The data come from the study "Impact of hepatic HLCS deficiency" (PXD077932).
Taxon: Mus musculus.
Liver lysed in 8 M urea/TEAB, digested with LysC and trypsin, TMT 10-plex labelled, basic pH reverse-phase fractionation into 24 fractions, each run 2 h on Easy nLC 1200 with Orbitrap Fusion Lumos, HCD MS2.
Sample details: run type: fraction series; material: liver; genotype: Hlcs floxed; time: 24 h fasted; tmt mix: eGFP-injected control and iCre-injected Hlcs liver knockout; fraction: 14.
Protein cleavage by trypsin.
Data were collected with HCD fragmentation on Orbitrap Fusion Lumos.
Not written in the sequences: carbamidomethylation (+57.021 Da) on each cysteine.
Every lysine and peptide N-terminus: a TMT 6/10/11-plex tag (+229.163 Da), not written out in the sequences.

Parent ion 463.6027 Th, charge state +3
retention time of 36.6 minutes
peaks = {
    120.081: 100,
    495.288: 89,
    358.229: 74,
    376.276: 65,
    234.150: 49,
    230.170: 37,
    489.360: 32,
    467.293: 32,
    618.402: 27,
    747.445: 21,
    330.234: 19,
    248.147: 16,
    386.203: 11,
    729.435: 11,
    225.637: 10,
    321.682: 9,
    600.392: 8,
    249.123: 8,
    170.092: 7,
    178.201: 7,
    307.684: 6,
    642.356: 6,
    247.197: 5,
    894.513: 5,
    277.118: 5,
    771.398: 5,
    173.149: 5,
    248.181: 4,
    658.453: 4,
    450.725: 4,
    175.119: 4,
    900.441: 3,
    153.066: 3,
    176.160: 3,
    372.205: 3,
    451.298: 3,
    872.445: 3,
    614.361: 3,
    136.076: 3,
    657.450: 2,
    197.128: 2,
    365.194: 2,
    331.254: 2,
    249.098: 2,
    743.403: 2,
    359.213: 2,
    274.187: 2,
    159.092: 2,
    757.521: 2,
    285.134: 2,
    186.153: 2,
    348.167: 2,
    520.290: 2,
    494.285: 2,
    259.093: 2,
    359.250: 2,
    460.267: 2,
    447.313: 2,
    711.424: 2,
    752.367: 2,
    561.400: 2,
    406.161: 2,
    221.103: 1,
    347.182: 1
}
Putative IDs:
1) QHFEEIK	firm
Theoretical neutral mass: 1387.7865 Da; Explained intensity: 80%; Bonds covered: 6 of 6; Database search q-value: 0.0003; From protein: Activator of 90 kDa heat shock protein ATPase homolog 2 (Ahsa2, Q8N9S3); Position in protein: 315-321; Precursor neutral mass: 1387.786 Da; Stretches of unproven order: none
Fragment assignments:
mz,ion
376.276,y1
489.360,y2
618.402,y3
747.445,y4
894.513,y5
358.229,b1
495.288,b2
248.147,b2^2+
642.356,b3
321.682,b3^2+
771.398,b4
386.203,b4^2+
900.441,b5
450.725,b5^2+
359.250,y1-17
600.392,y3-18
729.435,y4-18
330.234,a1
467.293,a2
614.361,a3
743.403,a4
872.445,a5
249.123,int FE-28
259.093,int EE
277.118,int FE
285.134,int HF
406.161,int FEE
120.081,immonium F
230.170,whole tag